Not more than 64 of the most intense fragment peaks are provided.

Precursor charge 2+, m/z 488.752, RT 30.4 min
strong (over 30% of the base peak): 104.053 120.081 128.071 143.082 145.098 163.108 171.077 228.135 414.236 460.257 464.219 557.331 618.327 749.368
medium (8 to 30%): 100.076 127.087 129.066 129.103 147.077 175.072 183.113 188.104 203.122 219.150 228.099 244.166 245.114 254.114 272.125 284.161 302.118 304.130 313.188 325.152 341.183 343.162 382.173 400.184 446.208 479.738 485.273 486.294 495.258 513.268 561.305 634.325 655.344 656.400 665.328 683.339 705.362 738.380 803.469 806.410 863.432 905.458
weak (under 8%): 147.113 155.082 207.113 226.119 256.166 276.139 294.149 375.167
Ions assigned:
  147.113 y1 +K
  244.166 y2 +P
  414.236 y4 +P[Oxidation]G
  561.305 y5 +F
  618.327 y6 +G
  749.368 y7 +M
  905.458 y9 +GV
  129.066 b2 +AG
  228.135 b3 +V
  129.103 y1-H2O
  284.161 y3-NH3
  375.167 internal GFP[Oxidation]G
  104.053 Imm-M
  120.081 Imm-F
Putative IDs:
1. AGVMGFP[Oxidation]GPK (prob. 0.99)
Calculated monoisotopic mass: 975.4848 Da | Matched intensity: 31% | Bonds covered: 8 of 9 | Observed mass: 975.489 Da | Peptide ends: one end was not made by the enzyme

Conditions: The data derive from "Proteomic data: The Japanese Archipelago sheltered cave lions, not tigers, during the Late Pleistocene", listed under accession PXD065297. Sample conditions: organism: Panthera tigris; material: bone; setting: modern museum specimen; extract: ammonium bicarbonate extraction, trypsin digestion. The enzyme used for digestion was trypsin. Instrument and fragmentation method: Orbitrap Exploris 480, HCD.